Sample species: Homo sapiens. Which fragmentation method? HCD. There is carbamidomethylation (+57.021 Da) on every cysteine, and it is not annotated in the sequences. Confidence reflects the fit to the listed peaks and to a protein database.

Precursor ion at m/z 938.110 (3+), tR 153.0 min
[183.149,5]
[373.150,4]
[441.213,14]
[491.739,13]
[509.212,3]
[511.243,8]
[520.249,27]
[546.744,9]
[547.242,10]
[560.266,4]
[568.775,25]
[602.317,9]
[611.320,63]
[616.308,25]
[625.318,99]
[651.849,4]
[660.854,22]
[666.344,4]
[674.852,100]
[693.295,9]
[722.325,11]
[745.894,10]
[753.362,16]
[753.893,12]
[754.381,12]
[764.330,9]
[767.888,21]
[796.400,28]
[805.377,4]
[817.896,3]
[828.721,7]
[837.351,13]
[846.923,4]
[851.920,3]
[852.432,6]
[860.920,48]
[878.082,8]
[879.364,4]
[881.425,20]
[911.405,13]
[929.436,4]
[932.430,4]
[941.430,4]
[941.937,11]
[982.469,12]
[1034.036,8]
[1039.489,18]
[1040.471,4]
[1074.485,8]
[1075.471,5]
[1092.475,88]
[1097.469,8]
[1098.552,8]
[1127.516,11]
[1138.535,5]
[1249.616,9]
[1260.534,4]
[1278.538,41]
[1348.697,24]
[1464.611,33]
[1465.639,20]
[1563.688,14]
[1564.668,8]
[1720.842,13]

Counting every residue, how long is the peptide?
26 residues.

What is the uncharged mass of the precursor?
2811.308 Da, calculated as (m/z − 1.00728) × 3.

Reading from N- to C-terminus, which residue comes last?
Tyrosine (Y).

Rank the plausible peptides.
SGTRVDHQTGPIVWGEPGTN[+0.9840]GQHAFY
P(correct): 98%

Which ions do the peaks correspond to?
373.150 (WGE internal); 441.213 (b8 2+); 491.739 (b9 2+); 511.243 (b10-H2O 2+); 520.249 (b10 2+); 546.744 (y10 2+); 547.242 (y10 2+ isotope); 560.266 (b11-NH3 2+); 568.775 (b11 2+); 616.308 (b6); 625.318 (b12 2+); 666.344 (b13-NH3 2+); 674.852 (b13 2+); 722.325 (y6); 753.362 (b7); 767.888 (b14 2+); 796.400 (b15 2+); 837.351 (y7); 851.920 (b16-H2O 2+); 860.920 (b16 2+); 881.425 (b8); 929.436 (b18-NH3 2+); 932.430 (p-NH3 3+); 982.469 (b9); 1039.489 (b10); 1092.475 (y10); 1138.535 (b22 2+); 1249.616 (b12); 1260.534 (y12-H2O); 1278.538 (y12); 1348.697 (b13); 1464.611 (y13); 1563.688 (y14); 1720.842 (b16)

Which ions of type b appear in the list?
b6, b7, b8, b9, b10, b11, b12, b13, b14, b15, b16 and b22.

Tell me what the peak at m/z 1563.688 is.
m/z: 1563.688 | Ion: y14 | Description: the last 14 residues (VWGEPGTNGQHAFY), charge 1+